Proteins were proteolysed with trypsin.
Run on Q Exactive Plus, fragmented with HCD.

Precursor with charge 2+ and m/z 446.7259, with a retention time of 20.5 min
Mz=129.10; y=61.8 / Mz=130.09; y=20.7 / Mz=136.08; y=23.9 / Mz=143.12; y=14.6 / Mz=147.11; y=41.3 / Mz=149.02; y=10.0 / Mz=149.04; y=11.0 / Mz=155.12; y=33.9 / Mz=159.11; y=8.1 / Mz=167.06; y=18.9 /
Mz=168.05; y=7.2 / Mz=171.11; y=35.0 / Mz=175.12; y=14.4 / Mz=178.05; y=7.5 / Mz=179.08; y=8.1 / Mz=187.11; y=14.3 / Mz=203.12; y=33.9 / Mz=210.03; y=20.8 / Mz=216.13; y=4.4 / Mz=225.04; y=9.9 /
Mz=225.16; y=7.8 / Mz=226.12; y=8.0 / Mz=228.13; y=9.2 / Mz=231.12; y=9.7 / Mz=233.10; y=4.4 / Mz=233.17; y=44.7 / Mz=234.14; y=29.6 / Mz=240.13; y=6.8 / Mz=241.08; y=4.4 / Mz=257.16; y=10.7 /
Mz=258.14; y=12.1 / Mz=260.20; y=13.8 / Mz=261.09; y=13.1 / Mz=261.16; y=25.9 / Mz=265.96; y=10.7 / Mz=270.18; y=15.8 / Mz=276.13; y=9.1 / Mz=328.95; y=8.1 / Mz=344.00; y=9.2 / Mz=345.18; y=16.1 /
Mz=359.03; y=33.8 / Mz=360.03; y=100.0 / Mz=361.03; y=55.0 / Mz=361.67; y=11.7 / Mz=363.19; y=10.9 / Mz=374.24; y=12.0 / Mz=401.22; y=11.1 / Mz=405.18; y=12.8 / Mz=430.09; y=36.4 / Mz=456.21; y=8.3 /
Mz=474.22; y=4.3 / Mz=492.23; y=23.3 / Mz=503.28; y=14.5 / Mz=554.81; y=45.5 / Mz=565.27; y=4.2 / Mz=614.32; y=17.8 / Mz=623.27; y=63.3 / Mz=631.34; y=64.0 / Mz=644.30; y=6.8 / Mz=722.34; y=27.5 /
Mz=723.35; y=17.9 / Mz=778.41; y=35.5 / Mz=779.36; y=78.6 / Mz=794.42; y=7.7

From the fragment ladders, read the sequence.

The 2+ precursor at m/z 446.7259 corresponds to a neutral mass of 891.437 Da.

Take water plus a proton (19.018) as the start and read the y series from the C-terminus:
y1 147.11: +128.09 = K
y2 234.14: +87.03 = S
y3 363.19: +129.05 = E
y4 492.23: +129.04 = E
y5 623.27: +131.04 = M
y6 722.34: +99.07 = V
y7 779.36: +57.02 = G
Subtracting the last y ion from MH+: 113.08 = L/I

b-ion ladder, read starting at the N-terminus, from a single proton (1.007):
b2 171.11: +170.10 = a gap, perhaps A + V, or G + L/I
b3 270.18: +99.07 = V

The spectrum is assigned to LGVMEESK, calculated mass 891.437 Da. Note that the steps do not separate L from I.

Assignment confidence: high, 99%
Fragment matches: 129.10: y1-18, 130.09: y1-17, 143.12: a2, 147.11: y1, 171.11: b2, 216.13: y2-18, 234.14: y2, 270.18: b3, 345.18: y3-18, 361.67: y6^2+, 363.19: y3, 474.22: y4-18, 492.23: y4, 623.27: y5, 722.34: y6, 779.36: y7